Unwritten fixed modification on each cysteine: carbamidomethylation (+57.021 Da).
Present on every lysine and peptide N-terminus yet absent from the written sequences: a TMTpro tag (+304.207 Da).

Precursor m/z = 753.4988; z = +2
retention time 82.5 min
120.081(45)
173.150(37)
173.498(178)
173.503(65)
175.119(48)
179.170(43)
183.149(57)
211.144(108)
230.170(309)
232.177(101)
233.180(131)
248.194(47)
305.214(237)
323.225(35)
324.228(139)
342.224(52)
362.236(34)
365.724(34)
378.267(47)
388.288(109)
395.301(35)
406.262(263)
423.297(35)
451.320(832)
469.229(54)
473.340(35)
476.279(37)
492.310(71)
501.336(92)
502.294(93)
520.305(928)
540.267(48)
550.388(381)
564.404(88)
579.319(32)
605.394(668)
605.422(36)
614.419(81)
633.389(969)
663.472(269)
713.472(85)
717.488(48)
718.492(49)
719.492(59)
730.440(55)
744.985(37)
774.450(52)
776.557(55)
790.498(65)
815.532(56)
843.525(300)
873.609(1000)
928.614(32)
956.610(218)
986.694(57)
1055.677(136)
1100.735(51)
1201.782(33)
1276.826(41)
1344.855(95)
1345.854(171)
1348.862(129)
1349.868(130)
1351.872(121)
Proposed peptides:
1. GSALPLVLK (prob. 70%)
Peak assignments: 873.609 y5, 633.389 b4, 520.305 b3, 451.320 y1, 605.394 a4, 843.525 b6, 663.472 y3, 305.214 whole tag, 324.228 internal-LPL, 1055.677 b8, 211.144 internal-LP, 502.294 b3-H2O, 564.404 y2, 492.310 a3, 986.694 y6, 183.149 internal-LP-CO, 815.532 a6, 730.440 b5, 776.557 y4, 744.985 prec-NH3++, 423.297 internal-LPLV, 362.236 b1

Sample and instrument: Organism(s): Rattus norvegicus. Conditions of this sample: material: whole brain. Protein digestion was performed with trypsin. Instrument = Orbitrap Fusion; fragmentation = HCD.